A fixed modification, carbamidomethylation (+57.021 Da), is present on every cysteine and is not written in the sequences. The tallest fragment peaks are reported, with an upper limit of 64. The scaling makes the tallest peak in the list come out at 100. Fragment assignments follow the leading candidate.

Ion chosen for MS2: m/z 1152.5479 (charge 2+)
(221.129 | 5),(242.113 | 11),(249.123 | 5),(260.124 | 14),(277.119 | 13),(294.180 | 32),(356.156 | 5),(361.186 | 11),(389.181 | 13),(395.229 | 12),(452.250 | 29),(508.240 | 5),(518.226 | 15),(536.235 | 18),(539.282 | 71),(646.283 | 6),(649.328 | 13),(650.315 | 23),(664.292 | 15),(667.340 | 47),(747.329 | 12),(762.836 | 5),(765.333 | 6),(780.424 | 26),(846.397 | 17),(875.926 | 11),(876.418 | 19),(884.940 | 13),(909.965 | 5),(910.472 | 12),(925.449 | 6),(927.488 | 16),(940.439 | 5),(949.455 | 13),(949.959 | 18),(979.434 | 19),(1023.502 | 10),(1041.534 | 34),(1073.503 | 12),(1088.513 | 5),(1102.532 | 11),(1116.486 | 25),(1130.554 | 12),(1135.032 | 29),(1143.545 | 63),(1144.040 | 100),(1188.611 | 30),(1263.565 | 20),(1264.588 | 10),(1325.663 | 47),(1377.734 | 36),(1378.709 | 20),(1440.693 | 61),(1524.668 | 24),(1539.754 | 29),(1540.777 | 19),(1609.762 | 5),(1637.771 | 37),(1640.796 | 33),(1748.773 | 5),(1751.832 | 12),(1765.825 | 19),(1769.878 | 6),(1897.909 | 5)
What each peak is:
294.180	y_2 +FK
395.229	y_3 +T
452.250	y_4 +G
539.282	y_5 +S
667.340	y_6 +Q
780.424	y_7 +I
927.488	y_8 +F
1041.534	y_9 +N
1188.611	y_10 +F
1325.663	y_11 +H
1440.693	y_12 +D
1539.754	y_13 +V
1640.796	y_14 +T
884.940	y_15^2+ +Q
1897.909	y_16 +E
949.455	y_16^2+
1073.503	y_18^2+ +TF
260.124	b_3 +TGT
536.235	b_5 +FE
664.292	b_6 +Q
765.333	b_7 +T
979.434	b_9 +VD
1116.486	b_10 +H
1263.565	b_11 +F
1524.668	b_13 +NF
762.836	b_13^2+
1637.771	b_14 +I
1765.825	b_15 +Q
649.328	y_6-H2O
650.315	y_6-NH3
910.472	y_8-NH3
1751.832	y_15-NH3
875.926	y_15-H2O^2+
876.418	y_15-NH3^2+
940.439	y_16-H2O^2+
242.113	b_3-H2O
389.181	b_4-H2O
518.226	b_5-H2O
646.283	b_6-H2O
747.329	b_7-H2O
846.397	b_8-H2O
1748.773	b_15-NH3
508.240	a_5
1609.762	a_14
1143.545	precursor-H2O^2+
1144.040	precursor-NH3^2+
221.129	internal TF-CO
249.123	internal TF
277.119	internal FE
949.959	y_16^2+ isotope
Candidate: TGTFEQTVDHFNFIQSGTFK (confidence 0.99)
Calculated monoisotopic mass: 2303.0859 Da
Bond coverage: 17 of 19
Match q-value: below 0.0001
Order not shown by the fragments: T1-G2, F19-K20

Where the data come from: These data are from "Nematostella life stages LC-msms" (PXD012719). The sample derives from Nematostella vectensis. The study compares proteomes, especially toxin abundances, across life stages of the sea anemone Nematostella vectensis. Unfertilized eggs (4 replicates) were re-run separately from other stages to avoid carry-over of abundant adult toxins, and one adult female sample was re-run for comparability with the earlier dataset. Cleavage enzyme: trypsin. Peptides were fragmented with HCD and the spectra were recorded on Q Exactive.